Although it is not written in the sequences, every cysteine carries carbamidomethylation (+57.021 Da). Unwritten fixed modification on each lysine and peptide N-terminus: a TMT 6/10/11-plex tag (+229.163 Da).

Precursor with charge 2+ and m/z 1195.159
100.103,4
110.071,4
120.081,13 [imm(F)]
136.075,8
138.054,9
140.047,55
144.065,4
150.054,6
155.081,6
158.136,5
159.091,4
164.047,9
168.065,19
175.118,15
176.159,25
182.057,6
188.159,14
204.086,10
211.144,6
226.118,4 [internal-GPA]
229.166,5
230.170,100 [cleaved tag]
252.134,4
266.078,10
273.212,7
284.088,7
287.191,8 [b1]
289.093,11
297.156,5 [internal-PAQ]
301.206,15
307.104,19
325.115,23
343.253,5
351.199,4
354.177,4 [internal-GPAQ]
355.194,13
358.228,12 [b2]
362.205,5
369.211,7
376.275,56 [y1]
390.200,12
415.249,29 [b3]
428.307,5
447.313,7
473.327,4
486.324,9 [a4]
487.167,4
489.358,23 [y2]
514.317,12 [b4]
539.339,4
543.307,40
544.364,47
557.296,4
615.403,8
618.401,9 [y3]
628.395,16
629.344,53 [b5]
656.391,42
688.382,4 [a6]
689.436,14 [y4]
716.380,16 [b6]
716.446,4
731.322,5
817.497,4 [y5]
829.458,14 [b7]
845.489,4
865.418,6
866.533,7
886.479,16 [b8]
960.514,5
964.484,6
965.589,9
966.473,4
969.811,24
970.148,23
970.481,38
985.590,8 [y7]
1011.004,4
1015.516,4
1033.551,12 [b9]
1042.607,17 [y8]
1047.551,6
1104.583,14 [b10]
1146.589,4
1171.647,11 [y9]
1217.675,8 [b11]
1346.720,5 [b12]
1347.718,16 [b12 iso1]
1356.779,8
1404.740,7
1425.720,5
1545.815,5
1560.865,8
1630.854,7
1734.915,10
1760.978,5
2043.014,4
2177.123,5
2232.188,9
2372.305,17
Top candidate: GAGVDSLGFAIEGPAQAEIK picked at isotope +1 (0.90)
Modified residues: only the fixed ones
Calculated monoisotopic mass: 2387.3102 Da
Share of listed intensity explained: 39%
Bonds covered: 18 of 19
Protein match: Calponin-homology (CH) domain-containing protein (NEMVEDRAFT_v1g239614, A7RNL3)
Residues whose order the peaks leave open: P14-A15

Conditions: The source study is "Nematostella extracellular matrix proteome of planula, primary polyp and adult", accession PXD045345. The sample derives from Nematostella vectensis. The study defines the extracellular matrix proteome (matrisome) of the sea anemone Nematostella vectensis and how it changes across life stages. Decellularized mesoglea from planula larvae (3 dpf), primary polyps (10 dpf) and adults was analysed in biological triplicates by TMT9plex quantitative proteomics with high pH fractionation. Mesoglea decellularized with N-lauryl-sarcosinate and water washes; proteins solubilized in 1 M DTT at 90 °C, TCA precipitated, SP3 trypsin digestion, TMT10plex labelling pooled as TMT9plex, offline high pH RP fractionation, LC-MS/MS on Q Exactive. The sample: material: decellularized mesoglea (extracellular matrix). Enzymatic digestion was performed using trypsin. Note that the instrument was Q Exactive.